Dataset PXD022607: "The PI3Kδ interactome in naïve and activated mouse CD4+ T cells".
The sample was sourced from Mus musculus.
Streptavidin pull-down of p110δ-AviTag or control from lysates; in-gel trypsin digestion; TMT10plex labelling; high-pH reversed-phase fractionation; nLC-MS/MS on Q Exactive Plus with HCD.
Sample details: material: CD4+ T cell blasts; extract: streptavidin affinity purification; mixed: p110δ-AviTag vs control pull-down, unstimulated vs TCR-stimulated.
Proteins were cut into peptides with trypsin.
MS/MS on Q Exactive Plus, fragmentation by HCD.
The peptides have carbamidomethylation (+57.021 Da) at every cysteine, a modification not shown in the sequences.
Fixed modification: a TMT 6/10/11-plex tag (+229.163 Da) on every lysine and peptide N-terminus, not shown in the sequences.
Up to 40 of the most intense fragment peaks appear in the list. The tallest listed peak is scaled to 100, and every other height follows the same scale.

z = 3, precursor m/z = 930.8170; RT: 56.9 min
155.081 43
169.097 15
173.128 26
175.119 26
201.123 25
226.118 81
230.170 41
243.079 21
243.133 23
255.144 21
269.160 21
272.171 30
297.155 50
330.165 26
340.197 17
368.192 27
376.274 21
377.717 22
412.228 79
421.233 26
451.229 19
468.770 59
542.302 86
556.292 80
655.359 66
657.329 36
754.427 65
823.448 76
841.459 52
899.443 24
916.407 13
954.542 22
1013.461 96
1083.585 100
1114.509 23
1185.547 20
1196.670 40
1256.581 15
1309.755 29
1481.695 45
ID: GPGDVVSIEILPGAAATPSGDDAQAPR
Estimated probability: 99%
Close rivals: nothing close
Elemental formula: C117[13C]4H197N32[15N]O42
Precursor error: -3.8 ppm
Backbone bonds with an ion: 17 of 26
Protein's organism: Mus musculus
Observed mass: 2789.429 Da
Assigned peaks:
155.081 43 "PG internal"
169.097 15 "AP internal"
173.128 26 "SI-CO internal"
175.119 26 "y1"
201.123 25 "SI internal"
226.118 81 "PGA internal"
230.170 41 "intact tag"
243.079 21 "?"
243.133 23 "IE internal"
255.144 21 "y2-NH3"
269.160 21 "?"
272.171 30 "y2"
297.155 50 "QAP internal"
330.165 26 "SIE internal"
340.197 17 "?"
368.192 27 "AQAP internal"
376.274 21 "?"
377.717 22 "?"
412.228 79 "?"
421.233 26 "?"
451.229 19 "?"
468.770 59 "?"
542.302 86 "y5"
556.292 80 "b4"
655.359 66 "b5"
657.329 36 "y6"
754.427 65 "b6"
823.448 76 "b7-H2O"
841.459 52 "b7"
899.443 24 "?"
916.407 13 "y9"
954.542 22 "b8"
1013.461 96 "y10"
1083.585 100 "b9"
1114.509 23 "y11"
1185.547 20 "y12"
1196.670 40 "b10"
1256.581 15 "y13"
1309.755 29 "b11"
1481.695 45 "y16"